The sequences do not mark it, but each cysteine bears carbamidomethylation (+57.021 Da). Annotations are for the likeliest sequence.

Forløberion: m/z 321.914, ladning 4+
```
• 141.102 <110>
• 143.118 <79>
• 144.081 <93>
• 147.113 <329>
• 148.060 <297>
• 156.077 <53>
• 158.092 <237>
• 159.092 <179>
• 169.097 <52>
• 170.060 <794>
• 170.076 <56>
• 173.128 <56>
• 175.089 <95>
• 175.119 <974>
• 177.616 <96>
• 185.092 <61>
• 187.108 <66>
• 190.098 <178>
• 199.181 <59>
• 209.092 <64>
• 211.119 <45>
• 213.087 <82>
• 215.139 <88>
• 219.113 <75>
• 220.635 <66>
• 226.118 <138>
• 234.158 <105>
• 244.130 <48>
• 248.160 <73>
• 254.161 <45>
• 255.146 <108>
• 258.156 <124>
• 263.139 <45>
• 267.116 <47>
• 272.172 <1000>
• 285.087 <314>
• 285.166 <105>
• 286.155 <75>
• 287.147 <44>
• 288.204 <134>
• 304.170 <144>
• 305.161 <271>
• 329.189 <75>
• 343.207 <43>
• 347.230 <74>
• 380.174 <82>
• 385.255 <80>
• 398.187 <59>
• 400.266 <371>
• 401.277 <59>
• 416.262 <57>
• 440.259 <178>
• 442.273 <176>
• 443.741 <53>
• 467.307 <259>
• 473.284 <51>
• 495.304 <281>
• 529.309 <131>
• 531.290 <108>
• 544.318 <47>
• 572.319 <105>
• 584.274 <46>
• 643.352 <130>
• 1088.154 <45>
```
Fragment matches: y1-NH3 (158.092); imm. W (159.092); y1 (175.119); y2-H2O (254.161); y2-NH3 (255.146); y2 (272.172); y3 (400.266); y8²⁺ (443.741); y5 (572.319); y6 (643.352)
Peptide: WDPDKAGDKPR - 99%
Modifications: none
Elemental formula: C56H85N17O18
Share of listed intensity explained: 33%
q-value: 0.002
Precursor neutral mass: 1283.627 Da

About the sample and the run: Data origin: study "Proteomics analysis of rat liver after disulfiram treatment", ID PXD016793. Derived from Rattus norvegicus. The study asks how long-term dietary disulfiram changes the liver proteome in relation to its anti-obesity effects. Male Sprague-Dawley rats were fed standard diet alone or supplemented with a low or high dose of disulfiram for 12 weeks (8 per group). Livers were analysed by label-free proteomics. Liver homogenized in sodium deoxycholate buffer, reduced/alkylated (TCEP, chloroacetamide), trypsin digested, SDB-RPS StageTip cleanup; nanoLC C18 120 min gradient, Q Exactive HF-X DDA top20 HCD positive mode; MaxQuant LFQ. Proteins were cut into peptides with trypsin. Spectra were acquired by HCD fragmentation.